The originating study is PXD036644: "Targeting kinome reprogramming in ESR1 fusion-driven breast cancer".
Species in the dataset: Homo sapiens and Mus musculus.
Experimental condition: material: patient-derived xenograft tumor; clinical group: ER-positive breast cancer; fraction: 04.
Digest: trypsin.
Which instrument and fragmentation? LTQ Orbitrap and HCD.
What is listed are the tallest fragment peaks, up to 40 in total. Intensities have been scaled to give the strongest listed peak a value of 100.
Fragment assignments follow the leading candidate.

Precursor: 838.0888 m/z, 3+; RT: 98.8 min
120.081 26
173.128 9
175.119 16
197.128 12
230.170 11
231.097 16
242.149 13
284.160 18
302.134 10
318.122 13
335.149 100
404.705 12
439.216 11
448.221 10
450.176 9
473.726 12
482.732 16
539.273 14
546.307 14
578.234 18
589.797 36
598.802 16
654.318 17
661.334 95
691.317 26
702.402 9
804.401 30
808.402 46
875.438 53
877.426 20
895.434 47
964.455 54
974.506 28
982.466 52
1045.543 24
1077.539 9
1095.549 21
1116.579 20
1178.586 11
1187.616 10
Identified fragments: {"175.119": "y1", "335.149": "y2", "450.176": "y3", "578.234": "y4", "691.317": "y5", "804.401": "y6", "875.438": "y7", "974.506": "y8", "1045.543": "y9", "1116.579": "y10", "1187.616": "y11", "546.307": "b3", "661.334": "b4", "808.402": "b5", "895.434": "b6", "982.466": "b7", "1095.549": "b8", "318.122": "y2-NH3", "877.426": "b6-H2O", "964.455": "b7-H2O", "1077.539": "b8-H2O", "1178.586": "b9-H2O", "231.097": "int(TE)", "242.149": "int(IQ)", "302.134": "int(TEA)", "120.081": "F immonium", "230.170": "cleaved tag"}
Putative peptide: (tmt)-TSQDFSSLTEAAAVALIQDC(cam)R
ID confidence: almost certain, 99%
Chemical formula: C103[13C]4H175N28[15N]O38S
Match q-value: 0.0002
Taxon: Homo sapiens
Measured neutral mass: 2511.245 Da